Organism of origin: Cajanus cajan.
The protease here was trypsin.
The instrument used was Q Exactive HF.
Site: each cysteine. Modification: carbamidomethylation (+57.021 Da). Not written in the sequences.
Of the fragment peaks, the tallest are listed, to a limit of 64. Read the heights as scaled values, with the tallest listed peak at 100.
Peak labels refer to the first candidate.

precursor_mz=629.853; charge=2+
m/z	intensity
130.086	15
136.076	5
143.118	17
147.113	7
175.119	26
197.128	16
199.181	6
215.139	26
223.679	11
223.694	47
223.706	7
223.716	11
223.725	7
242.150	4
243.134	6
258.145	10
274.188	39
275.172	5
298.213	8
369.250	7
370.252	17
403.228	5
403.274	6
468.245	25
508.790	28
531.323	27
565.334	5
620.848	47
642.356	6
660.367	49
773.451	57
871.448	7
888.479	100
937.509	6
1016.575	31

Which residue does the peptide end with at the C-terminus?
Arginine (R).

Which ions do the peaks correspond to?
y1 +R (175.119); y2 +V (274.188); y3 +E (403.228); y4 +K (531.323); y5 +E (660.367); y6 +I (773.451); y7 +D (888.479); y8 +K (1016.575); y8^2 (508.790); y9^2 +L (565.334); b2 +EL (243.134); y5-H2O (642.356); y7-NH3 (871.448); b4-H2O (468.245); a2 (215.139); precursor-H2O^2 (620.848); int. EK (258.145)

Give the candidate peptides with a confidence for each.
ELKDIEKEVR (99%)

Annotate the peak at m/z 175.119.
At m/z 175.119 the ion is y1, which denotes the last residue (R), charge 1+.

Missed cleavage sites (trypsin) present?
No cut occurred after K3 and K7, so the count is 2.